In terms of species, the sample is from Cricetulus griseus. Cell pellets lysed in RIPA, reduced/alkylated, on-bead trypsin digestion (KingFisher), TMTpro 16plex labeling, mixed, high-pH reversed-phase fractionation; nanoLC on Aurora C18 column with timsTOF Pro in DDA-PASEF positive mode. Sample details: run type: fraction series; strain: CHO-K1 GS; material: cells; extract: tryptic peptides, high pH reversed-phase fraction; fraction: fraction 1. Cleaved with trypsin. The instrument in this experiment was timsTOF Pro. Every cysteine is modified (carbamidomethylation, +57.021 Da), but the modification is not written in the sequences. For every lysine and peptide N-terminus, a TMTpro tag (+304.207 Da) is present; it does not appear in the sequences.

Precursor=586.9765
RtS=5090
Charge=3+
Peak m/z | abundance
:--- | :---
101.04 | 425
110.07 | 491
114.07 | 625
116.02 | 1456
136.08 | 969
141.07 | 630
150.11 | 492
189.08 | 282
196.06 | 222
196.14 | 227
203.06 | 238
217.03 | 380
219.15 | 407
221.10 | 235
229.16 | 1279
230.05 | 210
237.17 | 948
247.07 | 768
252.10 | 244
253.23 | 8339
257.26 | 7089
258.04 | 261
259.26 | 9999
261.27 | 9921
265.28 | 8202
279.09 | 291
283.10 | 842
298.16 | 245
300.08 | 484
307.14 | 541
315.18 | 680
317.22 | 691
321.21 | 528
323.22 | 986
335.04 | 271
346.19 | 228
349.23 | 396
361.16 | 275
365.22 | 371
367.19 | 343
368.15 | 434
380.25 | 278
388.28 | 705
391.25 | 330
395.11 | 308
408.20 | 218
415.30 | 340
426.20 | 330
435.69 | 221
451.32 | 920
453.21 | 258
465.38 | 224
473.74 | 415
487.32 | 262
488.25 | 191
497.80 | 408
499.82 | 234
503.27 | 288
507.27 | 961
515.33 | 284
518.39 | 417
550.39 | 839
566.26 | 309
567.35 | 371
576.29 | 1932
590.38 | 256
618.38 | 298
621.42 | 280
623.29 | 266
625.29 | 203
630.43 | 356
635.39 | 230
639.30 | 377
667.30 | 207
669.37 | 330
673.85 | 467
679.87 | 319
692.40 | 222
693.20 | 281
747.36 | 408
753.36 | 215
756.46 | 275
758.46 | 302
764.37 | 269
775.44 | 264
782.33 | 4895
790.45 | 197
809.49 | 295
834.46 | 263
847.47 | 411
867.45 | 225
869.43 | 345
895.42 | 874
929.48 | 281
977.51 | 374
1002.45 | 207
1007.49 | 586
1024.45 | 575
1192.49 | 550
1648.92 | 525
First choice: SDCDLENAVK, 90%
Modifications: only the fixed ones | Theoretical neutral mass: 1757.9115 Da | Error: -2.2 ppm | Intensity explained: 11% | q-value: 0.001 | Observed mass: 1757.908 Da | Specificity: one end was not made by the enzyme
Labelled peaks: 451.32 y(1), 507.27 b(2), 550.39 y(2), 621.42 y(3), 639.30 a(3), 667.30 b(3), 782.33 b(4), 895.42 b(5), 1024.45 b(6)